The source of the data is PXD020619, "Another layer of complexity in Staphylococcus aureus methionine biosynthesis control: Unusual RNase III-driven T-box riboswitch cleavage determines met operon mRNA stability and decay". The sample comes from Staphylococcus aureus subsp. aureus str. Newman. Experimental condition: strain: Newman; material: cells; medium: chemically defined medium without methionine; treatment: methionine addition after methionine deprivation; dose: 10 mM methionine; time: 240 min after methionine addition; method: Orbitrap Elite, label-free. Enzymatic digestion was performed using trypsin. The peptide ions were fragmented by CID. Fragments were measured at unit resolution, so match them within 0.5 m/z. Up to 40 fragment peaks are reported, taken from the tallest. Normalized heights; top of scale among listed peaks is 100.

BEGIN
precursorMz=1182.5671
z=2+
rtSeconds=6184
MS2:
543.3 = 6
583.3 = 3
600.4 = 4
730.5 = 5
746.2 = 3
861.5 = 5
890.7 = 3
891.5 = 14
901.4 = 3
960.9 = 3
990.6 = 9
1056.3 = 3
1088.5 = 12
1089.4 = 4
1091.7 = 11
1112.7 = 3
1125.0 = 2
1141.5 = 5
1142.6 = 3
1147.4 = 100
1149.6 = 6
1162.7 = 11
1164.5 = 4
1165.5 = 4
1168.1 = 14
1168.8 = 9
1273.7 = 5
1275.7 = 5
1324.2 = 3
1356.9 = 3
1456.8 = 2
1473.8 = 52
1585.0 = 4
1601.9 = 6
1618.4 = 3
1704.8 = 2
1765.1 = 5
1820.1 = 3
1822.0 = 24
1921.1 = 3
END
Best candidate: (cam)-MPSAVGYQPTLATEMGQLQER (prob. 0.60); else M(cam)PSAVGYQPTLATEMGQLQER (prob. 0.30)
Localization is not certain.
Organism: Staphylococcus aureus; Precursor neutral mass: 2363.120 Da
Labelled peaks for the leading candidate: 730.5 y6+, 861.5 y7+, 990.6 y8+, 1091.7 y9+, 1162.7 y10+, 1275.7 y11+, 1473.8 y13+, 1601.9 y14+, 1822.0 y16+, 1921.1 y17+, 1088.5 y20++, 543.3 b5+, 600.4 b6+, 891.5 b8+, 1273.7 b12+, 1820.1 b17+, 1456.8 y13-NH3+, 1585.0 y14-NH3+, 1356.9 b13-H2O+